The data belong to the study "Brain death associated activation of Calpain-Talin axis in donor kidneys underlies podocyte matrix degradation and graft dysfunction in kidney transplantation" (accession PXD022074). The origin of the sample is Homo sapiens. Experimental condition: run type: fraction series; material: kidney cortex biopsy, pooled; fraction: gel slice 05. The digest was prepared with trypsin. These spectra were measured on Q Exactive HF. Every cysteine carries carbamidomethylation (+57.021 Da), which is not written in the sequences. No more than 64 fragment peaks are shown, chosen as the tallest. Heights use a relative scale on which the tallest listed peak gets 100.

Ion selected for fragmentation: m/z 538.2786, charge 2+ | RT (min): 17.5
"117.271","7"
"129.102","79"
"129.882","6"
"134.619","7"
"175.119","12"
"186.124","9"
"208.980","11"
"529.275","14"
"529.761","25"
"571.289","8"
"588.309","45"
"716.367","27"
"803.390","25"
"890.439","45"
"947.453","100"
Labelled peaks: 175.12 [y1], 588.31 [y5], 716.37 [y7], 803.39 [y8], 890.44 [y9], 947.45 [y10], 186.12 [b2], 571.29 [y5-NH3], 529.28 [p-H2O^2], 529.76 [p-NH3^2]
Hits:
1) KGSSGAPQTSR (confidence 0.99)
Mods: none
Chemical formula: C42H74N16O17
Monoisotopic mass: 1074.5418 Da
Bond coverage: 6 of 10
From protein: Sickle tail protein homolog (KIAA1217, Q5T5P2)
Protein's organism: Homo sapiens
Measured neutral mass: 1074.543 Da